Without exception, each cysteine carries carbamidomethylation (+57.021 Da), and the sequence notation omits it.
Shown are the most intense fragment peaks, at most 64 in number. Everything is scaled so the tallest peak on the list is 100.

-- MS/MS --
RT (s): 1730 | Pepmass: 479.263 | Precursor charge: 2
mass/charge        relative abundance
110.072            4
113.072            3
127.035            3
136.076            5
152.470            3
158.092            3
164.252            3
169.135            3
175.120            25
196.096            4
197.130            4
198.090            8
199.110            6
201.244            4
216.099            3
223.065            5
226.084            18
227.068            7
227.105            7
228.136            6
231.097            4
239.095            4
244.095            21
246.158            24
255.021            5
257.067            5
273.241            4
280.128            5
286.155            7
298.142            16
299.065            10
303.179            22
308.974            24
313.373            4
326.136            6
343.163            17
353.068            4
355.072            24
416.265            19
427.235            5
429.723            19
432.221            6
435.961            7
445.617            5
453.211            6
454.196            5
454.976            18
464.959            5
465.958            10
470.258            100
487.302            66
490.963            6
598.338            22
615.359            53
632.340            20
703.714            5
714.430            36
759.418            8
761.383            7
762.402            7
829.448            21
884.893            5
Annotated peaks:
158.092	y1-17
175.120	y1
216.099	a2
226.084	b2-18
227.068	b2-17
228.136	int. VQ
244.095	b2
286.155	y2-17
303.179	y2
326.136	b3-17
343.163	b3
416.265	y3
453.211	b4-18
454.196	b4-17
470.258	prec-18(2+)
487.302	y4
598.338	y5-17
615.359	y5
714.430	y6
Leading candidate: QDVQALQR (confidence 0.99)
Calculated mass: 956.5039 Da
Share of listed intensity explained: 56%
Protein: Annexin A9 (ANXA9, O76027)
Measured neutral mass: 956.511 Da
Stretches of unproven order: Q1-D2

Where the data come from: Sampled organism(s): Homo sapiens. The fragmentation method was HCD.